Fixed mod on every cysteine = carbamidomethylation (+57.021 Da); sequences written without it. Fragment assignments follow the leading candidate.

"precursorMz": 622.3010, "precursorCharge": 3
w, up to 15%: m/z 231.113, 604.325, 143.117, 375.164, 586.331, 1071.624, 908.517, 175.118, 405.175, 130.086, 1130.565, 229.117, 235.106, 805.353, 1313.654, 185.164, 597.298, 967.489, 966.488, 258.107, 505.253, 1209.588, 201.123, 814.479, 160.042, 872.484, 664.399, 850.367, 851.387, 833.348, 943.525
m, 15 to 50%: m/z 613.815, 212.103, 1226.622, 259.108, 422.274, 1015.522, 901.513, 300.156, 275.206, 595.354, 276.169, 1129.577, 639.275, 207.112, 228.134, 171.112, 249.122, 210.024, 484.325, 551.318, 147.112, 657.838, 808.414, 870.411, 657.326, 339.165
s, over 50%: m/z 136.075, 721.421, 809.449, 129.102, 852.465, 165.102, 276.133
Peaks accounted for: y1-H2O 129.102, y1-NH3 130.086, imm. Y 136.075, internal GL-CO 143.117, y1 147.112, internal GL 171.112, internal FS-CO 207.112, internal PN 212.103, internal FS 235.106, internal QE 258.107, b2-NH3 259.108, y2 275.206, b2 276.133, internal FK 276.169, internal GLE 300.156, internal PNY 375.164, b3 405.175, y3 422.274, y4 551.318, y10(2+) 613.815, b5 639.275, y11(2+) 657.326, y5 664.399, y6 721.421, b7-NH3 833.348, b7 850.367, b14-NH3(2+) 851.387, y7 852.465, y8 1015.522, y9 1129.577, y10-NH3 1209.588, y10 1226.622, y11 1313.654
Potential peptides: {"FQEFSPNYMGLEFKK": 0.99}
Mods: none | Chemical formula: C88H125N19O24S | Protein: Ephrin-B1 (EFNB1, P98172) | Protein positions: 114-128 | Precursor neutral mass: 1863.881 Da | Residues whose order the peaks leave open: F1-Q2

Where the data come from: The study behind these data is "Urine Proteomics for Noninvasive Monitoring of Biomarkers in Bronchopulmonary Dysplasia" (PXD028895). The sample was sourced from Homo sapiens. Sample conditions: material: urine; time: within 72 hours of birth; extract: MStern Blotting tryptic digest. Protein digestion was performed with trypsin. Setup: Q Exactive, HCD.